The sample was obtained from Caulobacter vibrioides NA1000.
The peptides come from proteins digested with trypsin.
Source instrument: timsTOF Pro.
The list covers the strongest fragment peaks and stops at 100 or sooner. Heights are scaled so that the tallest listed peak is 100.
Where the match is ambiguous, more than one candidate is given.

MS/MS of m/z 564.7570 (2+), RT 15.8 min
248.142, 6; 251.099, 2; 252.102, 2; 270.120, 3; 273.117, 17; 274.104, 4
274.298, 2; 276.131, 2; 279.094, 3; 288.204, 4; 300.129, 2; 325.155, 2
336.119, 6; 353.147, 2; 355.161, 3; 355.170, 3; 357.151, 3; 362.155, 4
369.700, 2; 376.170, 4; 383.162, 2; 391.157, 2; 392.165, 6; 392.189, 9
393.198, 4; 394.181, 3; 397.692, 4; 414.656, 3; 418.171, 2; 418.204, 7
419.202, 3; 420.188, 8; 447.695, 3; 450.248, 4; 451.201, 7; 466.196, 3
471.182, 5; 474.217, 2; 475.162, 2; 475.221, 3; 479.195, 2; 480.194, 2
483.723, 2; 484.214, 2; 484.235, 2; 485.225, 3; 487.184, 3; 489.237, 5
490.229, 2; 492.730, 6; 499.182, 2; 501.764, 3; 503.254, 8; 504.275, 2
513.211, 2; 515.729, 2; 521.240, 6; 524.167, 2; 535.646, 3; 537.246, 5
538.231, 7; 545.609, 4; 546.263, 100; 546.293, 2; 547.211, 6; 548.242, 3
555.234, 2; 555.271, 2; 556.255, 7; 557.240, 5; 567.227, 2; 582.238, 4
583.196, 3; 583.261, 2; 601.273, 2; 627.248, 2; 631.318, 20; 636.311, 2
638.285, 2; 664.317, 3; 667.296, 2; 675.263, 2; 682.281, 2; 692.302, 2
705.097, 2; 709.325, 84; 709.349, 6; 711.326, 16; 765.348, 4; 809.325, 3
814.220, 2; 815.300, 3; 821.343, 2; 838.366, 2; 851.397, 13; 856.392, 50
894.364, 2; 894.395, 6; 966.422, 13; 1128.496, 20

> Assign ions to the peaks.
273.117: b3+; 276.131: int QF; 355.170: y6++; 392.189: a4+; 418.204: y3+; 420.188: b4+; 483.723: y8-H2O++; 484.214: y8-NH3++; 489.237: y4+; 492.730: y8++; 521.240: y9++; 546.263: y5+; 692.302: y6-NH3+; 709.325: y6+; 856.392: y7+

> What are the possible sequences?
{"SGQFYGANER": "99%"}
Probably co-isolated: YDGYQVDNR, charge 2, m/z 565.25; its peaks: 336.119: b3+; 499.182: b4+; 503.254: y4+; 631.318: y5+; 851.397: y7+; 966.422: y8+